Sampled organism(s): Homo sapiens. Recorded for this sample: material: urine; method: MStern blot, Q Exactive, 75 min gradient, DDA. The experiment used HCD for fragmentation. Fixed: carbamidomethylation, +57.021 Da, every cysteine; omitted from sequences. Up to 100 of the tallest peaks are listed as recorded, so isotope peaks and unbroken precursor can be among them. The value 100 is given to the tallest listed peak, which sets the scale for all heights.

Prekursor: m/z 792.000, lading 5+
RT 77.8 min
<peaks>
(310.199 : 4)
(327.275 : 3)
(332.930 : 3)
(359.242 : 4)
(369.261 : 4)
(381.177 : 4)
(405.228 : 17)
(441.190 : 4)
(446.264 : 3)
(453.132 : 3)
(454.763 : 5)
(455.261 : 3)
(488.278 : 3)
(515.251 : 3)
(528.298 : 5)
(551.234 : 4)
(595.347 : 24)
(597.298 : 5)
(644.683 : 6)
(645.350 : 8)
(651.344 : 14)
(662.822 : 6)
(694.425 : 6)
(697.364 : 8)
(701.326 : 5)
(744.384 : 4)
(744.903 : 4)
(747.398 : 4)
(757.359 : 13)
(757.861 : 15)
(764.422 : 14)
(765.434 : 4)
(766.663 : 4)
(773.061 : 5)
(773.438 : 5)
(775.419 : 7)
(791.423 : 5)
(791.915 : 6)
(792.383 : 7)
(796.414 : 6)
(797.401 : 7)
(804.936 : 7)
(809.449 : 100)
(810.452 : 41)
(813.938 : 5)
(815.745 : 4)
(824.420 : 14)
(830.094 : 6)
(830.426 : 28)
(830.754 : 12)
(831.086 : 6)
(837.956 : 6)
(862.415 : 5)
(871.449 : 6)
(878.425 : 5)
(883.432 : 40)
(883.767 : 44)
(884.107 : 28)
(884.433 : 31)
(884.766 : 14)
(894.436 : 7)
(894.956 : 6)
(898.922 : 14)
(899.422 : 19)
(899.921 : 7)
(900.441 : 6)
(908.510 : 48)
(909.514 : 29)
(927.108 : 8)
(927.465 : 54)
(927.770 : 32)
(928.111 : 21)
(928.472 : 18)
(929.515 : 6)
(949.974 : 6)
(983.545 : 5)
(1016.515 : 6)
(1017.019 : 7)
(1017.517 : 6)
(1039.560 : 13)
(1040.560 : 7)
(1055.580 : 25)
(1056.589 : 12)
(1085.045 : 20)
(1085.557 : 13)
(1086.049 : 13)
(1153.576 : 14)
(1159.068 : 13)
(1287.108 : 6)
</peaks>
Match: PRLVRPEVDVM[Oxidation]CTAFHDNEETFLKKYLYEIAR (probable)
Mods: oxidation on M11; Molecular formula: C177H275N47O52S2; Theoretical neutral mass: 3954.9761 Da; Matched intensity: 23%; Bond coverage: 10 of 31; Protein's organism: Homo sapiens; Precursor neutral mass: 3954.964 Da
Peaks accounted for: 359.24 y3, 488.28 y4, 528.30 y8^2, 651.34 y5, 747.40 y6-17, 764.42 y6, 796.41 y19^3, 830.09 y20^3, 883.43 y21^3, 883.77 y21^3 iso1, 884.11 y21^3 iso2, 894.44 b15^2, 1016.52 y16^2, 1017.02 y16^2 iso1, 1017.52 y16^2 iso2, 1055.58 y8, 1056.59 y8 iso1, 1085.05 y17^2